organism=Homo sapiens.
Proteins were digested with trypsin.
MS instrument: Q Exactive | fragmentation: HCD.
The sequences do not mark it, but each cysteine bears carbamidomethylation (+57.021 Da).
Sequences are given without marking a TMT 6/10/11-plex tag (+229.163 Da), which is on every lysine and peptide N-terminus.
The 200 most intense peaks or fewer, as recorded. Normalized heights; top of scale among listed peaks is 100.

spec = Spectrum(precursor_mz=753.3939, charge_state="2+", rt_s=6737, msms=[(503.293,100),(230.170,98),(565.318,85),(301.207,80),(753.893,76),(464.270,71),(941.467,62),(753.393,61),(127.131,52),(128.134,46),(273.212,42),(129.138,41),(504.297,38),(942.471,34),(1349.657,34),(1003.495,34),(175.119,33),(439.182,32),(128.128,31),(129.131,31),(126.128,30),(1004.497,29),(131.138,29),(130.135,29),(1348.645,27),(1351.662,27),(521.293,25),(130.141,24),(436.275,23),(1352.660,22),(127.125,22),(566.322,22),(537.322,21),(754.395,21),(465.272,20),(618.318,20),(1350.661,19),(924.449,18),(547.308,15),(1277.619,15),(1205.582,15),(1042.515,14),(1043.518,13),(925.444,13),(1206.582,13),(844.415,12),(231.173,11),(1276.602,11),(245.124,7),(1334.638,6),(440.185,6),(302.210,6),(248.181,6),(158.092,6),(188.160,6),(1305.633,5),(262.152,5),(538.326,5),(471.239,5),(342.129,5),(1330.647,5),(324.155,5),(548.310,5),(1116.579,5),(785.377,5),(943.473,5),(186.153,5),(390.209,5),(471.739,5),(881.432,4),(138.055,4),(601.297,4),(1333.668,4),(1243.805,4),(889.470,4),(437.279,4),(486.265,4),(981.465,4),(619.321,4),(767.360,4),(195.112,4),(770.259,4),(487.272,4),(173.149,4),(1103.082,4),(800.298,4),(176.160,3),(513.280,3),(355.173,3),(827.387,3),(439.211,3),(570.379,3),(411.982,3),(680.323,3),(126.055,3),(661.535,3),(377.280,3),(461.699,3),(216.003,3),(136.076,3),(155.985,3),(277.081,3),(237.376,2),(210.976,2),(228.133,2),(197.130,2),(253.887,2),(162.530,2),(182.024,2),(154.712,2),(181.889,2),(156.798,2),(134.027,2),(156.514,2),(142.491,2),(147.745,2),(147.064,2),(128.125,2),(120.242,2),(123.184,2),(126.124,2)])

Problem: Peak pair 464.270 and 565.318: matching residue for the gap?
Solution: Peak-to-peak difference 101.048; matches threonine (T), residue mass 101.048.

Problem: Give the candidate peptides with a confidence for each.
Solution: AYTPPEDLQSR [99%]

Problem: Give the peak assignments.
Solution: 175.119 -> y(1), 262.152 -> y(2), 390.209 -> y(3), 503.293 -> y(4), 618.318 -> y(5), 844.415 -> y(7), 941.467 -> y(8), 471.239 -> y(8) 2+, 1042.515 -> y(9), 1205.582 -> y(10), 301.207 -> b(1), 464.270 -> b(2), 565.318 -> b(3), 1003.495 -> b(7), 1116.579 -> b(8), 158.092 -> y(1)-NH3, 245.124 -> y(2)-NH3, 486.265 -> y(4)-NH3, 601.297 -> y(5)-NH3, 827.387 -> y(7)-NH3, 924.449 -> y(8)-NH3, 547.308 -> b(3)-H2O, 273.212 -> a(1), 436.275 -> a(2), 537.322 -> a(3), 753.393 -> precursor 2+, 195.112 -> int(PP), 324.155 -> int(PPE), 342.129 -> int(PED), 439.182 -> int(PPED), 680.323 -> int(PPEDLQ), 136.076 -> Y immonium, 230.170 -> cleaved tag, 126.124 -> tag reporter, 126.128 -> tag reporter, 127.125 -> tag reporter, 127.131 -> tag reporter, 128.125 -> tag reporter, 128.128 -> tag reporter, 128.134 -> tag reporter, 129.131 -> tag reporter, 129.138 -> tag reporter, 130.135 -> tag reporter, 130.141 -> tag reporter, 131.138 -> tag reporter, 231.173 -> cleaved tag isotope, 302.210 -> b(1) isotope, 437.279 -> a(2) isotope, 440.185 -> int(PPED) isotope, 465.272 -> b(2) isotope, 471.739 -> y(8) 2+ isotope, 504.297 -> y(4) isotope, 538.326 -> a(3) isotope, 548.310 -> b(3)-H2O isotope, 566.322 -> b(3) isotope, 619.321 -> y(5) isotope, 753.893 -> precursor 2+ isotope, 754.395 -> precursor 2+ 2nd isotope, 925.444 -> y(8)-NH3 isotope, 942.471 -> y(8) isotope, 943.473 -> y(8) 2nd isotope, 1004.497 -> b(7) isotope, 1043.518 -> y(9) isotope, 1206.582 -> y(10) isotope

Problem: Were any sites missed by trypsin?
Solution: None.

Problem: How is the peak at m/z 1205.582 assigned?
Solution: m/z 1205.582 is identified as y(10), representing the last 10 residues (YTPPEDLQSR), charge 1+.

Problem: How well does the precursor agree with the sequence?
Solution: The mass error is +0.5 ppm, as the calculated m/z is 753.3935.